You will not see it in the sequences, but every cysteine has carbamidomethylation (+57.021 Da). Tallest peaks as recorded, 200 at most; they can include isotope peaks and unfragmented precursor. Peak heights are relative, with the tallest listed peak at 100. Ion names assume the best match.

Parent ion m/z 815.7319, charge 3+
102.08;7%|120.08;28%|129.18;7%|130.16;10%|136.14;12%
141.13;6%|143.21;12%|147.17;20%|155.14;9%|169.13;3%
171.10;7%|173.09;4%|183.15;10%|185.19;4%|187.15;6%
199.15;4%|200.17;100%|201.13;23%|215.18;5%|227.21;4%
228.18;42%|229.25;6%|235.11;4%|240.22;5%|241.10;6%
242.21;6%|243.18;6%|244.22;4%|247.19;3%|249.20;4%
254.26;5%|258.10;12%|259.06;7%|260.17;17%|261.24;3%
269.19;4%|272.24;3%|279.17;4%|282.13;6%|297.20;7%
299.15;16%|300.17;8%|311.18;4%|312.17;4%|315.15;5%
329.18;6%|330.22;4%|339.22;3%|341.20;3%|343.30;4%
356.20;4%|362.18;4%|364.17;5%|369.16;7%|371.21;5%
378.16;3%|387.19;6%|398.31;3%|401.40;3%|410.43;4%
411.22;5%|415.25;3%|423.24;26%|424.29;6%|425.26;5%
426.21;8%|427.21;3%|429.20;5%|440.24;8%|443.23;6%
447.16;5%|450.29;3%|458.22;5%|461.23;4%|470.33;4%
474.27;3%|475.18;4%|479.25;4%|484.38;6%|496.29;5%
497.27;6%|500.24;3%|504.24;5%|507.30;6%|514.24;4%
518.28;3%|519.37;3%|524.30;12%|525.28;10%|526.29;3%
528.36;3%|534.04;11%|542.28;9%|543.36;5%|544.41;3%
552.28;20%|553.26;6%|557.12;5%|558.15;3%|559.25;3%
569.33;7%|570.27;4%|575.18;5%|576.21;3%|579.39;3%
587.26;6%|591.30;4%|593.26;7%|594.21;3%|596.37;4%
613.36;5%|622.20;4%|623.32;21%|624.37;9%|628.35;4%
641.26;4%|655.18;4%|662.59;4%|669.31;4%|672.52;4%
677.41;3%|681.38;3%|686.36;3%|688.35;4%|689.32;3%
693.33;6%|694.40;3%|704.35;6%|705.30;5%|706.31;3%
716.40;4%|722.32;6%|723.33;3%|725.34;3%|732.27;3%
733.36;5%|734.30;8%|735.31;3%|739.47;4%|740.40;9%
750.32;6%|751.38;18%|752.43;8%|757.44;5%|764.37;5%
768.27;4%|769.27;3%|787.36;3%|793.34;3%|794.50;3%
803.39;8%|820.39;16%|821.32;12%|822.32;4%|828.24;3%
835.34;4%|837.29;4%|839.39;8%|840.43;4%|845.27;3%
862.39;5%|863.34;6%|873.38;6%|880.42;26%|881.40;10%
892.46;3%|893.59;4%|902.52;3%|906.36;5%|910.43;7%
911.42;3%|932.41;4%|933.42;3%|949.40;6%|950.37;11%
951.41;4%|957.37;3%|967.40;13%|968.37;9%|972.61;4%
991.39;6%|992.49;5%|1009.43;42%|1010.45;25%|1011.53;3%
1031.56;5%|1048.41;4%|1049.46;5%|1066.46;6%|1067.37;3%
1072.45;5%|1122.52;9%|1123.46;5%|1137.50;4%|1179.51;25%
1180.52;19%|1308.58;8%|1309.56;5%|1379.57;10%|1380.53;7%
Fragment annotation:
147.17 → y1 +K
260.17 → y2 +L
423.24 → y3 +Y
552.28 → y4 +E
623.32 → y5 +A
751.38 → y6 +Q
880.42 → y7 +E
1009.43 → y8 +E
1122.52 → y9 +I
1179.51 → y10 +G
1308.58 → y11 +E
1379.57 → y12 +A
228.18 → b2 +NI
299.15 → b3 +A
356.20 → b4 +G
443.23 → b5 +S
542.28 → b6 +V
820.39 → b8 +YD
967.40 → b9 +F
1066.46 → b10 +V
1137.50 → b11 +A
130.16 → y1-NH3
524.30 → b6-H2O
803.39 → b8-NH3
950.37 → b9-NH3
200.17 → a2
120.08 → imm(F)
136.14 → imm(Y)
424.29 → y3 13C
553.26 → y4 13C
624.37 → y5 13C
752.43 → y6 13C
881.40 → y7 13C
951.41 → b9-NH3 13C
968.37 → b9 13C
1010.45 → y8 13C
1067.37 → b10 13C
1123.46 → y9 13C
1180.52 → y10 13C
1309.56 → y11 13C
1380.53 → y12 13C
Call: NIAGSVYDFVAEGIEEQAEYLK [99%]
Modifications: none | Monoisotopic mass: 2444.1747 Da | Error: -0.4 ppm | Share of listed intensity explained: 45% | Cleavages seen: 19 of 21 | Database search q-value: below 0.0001 | Order not shown by the fragments: N1-I2, Y7-D8

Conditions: Sample organism: Salmonella phage SPN3US. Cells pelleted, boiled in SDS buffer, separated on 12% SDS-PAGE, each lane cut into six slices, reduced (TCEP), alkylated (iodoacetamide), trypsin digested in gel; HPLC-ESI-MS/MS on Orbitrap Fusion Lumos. Sample conditions: material: cells; medium: M9CA medium with glucose. Proteins were proteolysed with trypsin. Data acquired on Orbitrap Fusion Lumos. Expect fragment mass errors of up to 0.5 m/z.